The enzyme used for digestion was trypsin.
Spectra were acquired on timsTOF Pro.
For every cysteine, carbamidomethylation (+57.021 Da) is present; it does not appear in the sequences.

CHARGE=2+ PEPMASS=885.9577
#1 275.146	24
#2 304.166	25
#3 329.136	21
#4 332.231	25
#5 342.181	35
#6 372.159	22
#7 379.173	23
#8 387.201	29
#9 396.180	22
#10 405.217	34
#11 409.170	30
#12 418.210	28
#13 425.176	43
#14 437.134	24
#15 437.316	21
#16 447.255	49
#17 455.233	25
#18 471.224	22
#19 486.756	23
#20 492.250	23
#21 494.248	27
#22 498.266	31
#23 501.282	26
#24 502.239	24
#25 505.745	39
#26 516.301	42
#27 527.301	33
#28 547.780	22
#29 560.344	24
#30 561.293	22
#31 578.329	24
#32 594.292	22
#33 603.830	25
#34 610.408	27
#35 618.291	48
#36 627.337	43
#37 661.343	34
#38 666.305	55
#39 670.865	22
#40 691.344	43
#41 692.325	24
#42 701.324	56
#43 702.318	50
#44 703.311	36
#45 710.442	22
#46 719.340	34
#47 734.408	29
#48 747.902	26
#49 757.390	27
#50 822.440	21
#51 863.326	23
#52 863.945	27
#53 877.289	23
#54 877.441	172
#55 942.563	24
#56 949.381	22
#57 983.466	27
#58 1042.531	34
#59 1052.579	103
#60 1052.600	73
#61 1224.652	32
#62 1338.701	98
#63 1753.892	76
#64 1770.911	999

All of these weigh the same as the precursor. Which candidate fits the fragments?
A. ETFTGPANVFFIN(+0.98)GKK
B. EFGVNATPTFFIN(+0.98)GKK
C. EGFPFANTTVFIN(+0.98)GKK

B (EFGVNATPTFFIN(+0.98)GKK). Count of matched b and y ions: 3 for A, 9 for B and 4 for C.

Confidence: 0.90
Ions assigned: 332.231 = y3, 447.255 = y4, 560.344 = y5, 1052.579 = y9, 1224.652 = y11, 1338.701 = y12, 747.902 = y14²⁺, 618.291 = b6, 719.340 = b7, 603.830 = y11-H2O²⁺, 661.343 = y12-NH3²⁺, 701.324 = b7-H2O, 702.318 = b7-NH3, 691.344 = a7, 877.441 = precursor-NH3²⁺, 1770.911 = precursor, 304.166 = int. FGV, 418.210 = int. FGVN